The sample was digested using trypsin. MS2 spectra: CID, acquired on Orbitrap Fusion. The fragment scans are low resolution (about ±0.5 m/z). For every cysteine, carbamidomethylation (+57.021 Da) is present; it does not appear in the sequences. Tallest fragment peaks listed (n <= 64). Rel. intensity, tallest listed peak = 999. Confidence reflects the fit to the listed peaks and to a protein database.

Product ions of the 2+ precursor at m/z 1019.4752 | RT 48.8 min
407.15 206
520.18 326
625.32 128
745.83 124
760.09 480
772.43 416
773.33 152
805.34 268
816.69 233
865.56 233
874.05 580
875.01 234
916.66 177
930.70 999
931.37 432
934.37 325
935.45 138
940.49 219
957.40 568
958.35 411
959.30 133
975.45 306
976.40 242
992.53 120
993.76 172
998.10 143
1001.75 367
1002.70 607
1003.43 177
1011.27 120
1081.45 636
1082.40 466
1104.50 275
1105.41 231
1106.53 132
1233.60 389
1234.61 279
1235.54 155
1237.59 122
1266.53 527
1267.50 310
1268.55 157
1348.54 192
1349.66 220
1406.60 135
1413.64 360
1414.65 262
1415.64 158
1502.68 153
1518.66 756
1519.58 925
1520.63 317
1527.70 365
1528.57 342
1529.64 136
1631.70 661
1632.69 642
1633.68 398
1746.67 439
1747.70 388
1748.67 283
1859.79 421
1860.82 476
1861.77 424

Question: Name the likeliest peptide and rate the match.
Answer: NIPWNFGQFEDGILDIC, almost certain

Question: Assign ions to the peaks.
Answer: {"407.15": "y3", "520.18": "y4", "625.32": "b5", "772.43": "b6", "773.33": "b6 iso1", "805.34": "y7", "934.37": "y8", "935.45": "y8 iso1", "940.49": "b8-NH3", "957.40": "b8", "958.35": "b8 iso1", "1011.27": "prec-NH3²⁺", "1081.45": "y9", "1082.40": "y9 iso1", "1104.50": "b9", "1105.41": "b9 iso1", "1233.60": "b10", "1234.61": "b10 iso1", "1266.53": "y11", "1267.50": "y11 iso1", "1348.54": "b11", "1413.64": "y12", "1414.65": "y12 iso1", "1518.66": "b13", "1527.70": "y13", "1528.57": "y13 iso1", "1631.70": "b14", "1632.69": "b14 iso1", "1746.67": "b15", "1747.70": "b15 iso1", "1859.79": "b16", "1860.82": "b16 iso1"}

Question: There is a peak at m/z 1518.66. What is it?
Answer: The peak at m/z 1518.66 is the ion b13, which here means the first 13 residues (NIPWNFGQFEDGI), charge 1+.

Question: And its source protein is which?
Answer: Protein-glutamine gamma-glutamyltransferase 2 (TGM2, P21980), residues 177 to 193.

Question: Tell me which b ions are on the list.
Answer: b5, b6, b8, b9, b10, b11, b13, b14, b15 and b16.

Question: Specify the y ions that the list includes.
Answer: y3, y4, y7, y8, y9, y11, y12 and y13.